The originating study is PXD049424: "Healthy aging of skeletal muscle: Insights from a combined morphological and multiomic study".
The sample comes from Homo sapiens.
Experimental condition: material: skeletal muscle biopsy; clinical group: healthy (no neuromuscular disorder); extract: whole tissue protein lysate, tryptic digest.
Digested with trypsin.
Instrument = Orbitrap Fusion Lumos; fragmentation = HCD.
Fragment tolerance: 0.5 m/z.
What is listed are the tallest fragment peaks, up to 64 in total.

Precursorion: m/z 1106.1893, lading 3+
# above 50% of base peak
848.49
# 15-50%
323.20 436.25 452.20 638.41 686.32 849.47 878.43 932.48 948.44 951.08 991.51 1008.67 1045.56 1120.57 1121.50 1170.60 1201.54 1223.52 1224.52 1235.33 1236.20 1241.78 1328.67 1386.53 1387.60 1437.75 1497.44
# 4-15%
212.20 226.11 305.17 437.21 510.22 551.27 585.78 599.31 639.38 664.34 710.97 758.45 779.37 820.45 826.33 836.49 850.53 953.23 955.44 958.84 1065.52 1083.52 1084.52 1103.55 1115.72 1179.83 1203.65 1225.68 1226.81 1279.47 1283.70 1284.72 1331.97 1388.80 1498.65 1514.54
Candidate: KPQNGIPLPPQIFNEEQYCGDFDSFFSAK
How sure: very high, 99%
Modified residues: none | Formula: C152H218N36O46S | Theoretical neutral mass: 3315.5547 Da | Error: -2.6 ppm | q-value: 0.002 | Species: Homo sapiens
Peaks accounted for: 848.49 = b8 | 849.47 = b8 isotope | 1235.33 = y21++ | 638.41 = b6 | 1223.52 = y11 | 1120.57 = y10 | 1386.53 = y12 | 1387.60 = y12 isotope | 1224.52 = y11 isotope | 1121.50 = y10 isotope | 452.20 = y4 | 686.32 = y6 | 948.44 = y8 | 1170.60 = b11 | 585.78 = b11++ | 1283.70 = b12 | 639.38 = b6 isotope | 226.11 = b2 | 1284.72 = b12 isotope | 1514.54 = y13 | 305.17 = y3 | 599.31 = y5